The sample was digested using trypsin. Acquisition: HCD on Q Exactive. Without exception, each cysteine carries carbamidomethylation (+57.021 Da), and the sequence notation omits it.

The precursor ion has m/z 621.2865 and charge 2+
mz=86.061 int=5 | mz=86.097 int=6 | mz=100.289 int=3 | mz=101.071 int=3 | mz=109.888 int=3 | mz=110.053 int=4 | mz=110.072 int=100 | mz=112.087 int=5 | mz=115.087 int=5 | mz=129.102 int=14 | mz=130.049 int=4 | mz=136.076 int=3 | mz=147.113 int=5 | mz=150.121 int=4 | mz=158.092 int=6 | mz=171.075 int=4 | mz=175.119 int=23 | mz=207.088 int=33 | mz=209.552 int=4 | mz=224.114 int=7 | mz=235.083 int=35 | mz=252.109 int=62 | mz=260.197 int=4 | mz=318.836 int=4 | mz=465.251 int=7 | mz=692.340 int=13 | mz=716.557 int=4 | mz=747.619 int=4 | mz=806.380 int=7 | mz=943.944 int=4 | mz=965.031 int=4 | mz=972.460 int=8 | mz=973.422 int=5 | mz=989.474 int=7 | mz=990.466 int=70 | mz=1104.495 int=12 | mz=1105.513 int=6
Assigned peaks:
immonium H: 110.07
immonium R-NH3: 112.09
y1-NH3: 158.09
y1: 175.12
a2: 224.11
b2-NH3: 235.08
b2: 252.11
y6: 692.34
y7: 806.38
y9-H2O: 972.46
y9: 990.47
Putative peptide: HNPSNPSFADR, probability 99%
Modifications: none; Elemental formula: C52H76N18O18; Calculated monoisotopic mass: 1240.5585 Da; Precursor mass error: -0.0 ppm; Share of listed intensity explained: 68%; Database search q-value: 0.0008